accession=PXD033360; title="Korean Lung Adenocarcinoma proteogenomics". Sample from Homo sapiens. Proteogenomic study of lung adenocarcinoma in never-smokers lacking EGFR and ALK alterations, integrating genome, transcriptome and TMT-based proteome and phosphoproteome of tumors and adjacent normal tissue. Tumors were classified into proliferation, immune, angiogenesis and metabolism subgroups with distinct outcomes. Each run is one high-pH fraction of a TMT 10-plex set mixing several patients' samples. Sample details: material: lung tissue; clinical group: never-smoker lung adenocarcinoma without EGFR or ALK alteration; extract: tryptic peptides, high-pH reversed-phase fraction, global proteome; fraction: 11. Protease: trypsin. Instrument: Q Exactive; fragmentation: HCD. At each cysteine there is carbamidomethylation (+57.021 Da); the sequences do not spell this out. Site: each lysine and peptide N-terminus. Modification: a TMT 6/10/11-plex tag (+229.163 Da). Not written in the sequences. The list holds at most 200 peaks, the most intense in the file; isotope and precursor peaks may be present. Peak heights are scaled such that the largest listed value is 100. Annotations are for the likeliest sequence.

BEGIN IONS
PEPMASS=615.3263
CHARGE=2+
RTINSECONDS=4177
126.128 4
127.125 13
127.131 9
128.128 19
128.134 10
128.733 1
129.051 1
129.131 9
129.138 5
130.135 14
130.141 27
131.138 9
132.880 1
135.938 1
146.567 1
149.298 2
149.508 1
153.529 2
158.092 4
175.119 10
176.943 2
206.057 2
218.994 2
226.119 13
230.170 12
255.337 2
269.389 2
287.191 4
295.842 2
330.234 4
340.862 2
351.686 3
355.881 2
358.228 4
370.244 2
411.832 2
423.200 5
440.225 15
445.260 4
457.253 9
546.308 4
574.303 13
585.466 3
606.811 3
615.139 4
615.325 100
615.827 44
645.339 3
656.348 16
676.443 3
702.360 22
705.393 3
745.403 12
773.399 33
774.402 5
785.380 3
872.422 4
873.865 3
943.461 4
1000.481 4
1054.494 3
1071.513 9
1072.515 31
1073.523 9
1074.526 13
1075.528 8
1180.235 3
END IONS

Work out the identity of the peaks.
126.13 → reporter ion
127.13 → reporter ion
127.13 → reporter ion
128.13 → reporter ion
128.13 → reporter ion
129.13 → reporter ion
129.14 → reporter ion
130.14 → reporter ion
130.14 → reporter ion
131.14 → reporter ion
158.09 → y1-NH3
175.12 → y1
226.12 → int PQ
230.17 → cleaved tag
287.19 → b1
330.23 → a2
358.23 → b2
440.23 → y4-NH3
445.26 → b3
457.25 → y4
546.31 → a4
574.30 → b4
606.81 → p-NH3²⁺
615.33 → p²⁺
615.83 → p²⁺ isotope
645.34 → b5
656.35 → y7
702.36 → b6
745.40 → a7
773.40 → b7
774.40 → b7 isotope
872.42 → y9
943.46 → y10

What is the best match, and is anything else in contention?
GASQ[Deamidated]AGAPQGR, probability 99%

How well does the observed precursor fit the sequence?
By calculation the m/z is 615.3254, which means an error of +1.4 ppm.

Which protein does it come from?
Gelsolin (GSN, P06396), residues 33 to 43.

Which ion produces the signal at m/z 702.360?
Peak at m/z 702.360, assigned b6: the first 6 residues (GASQAG), charge 1+.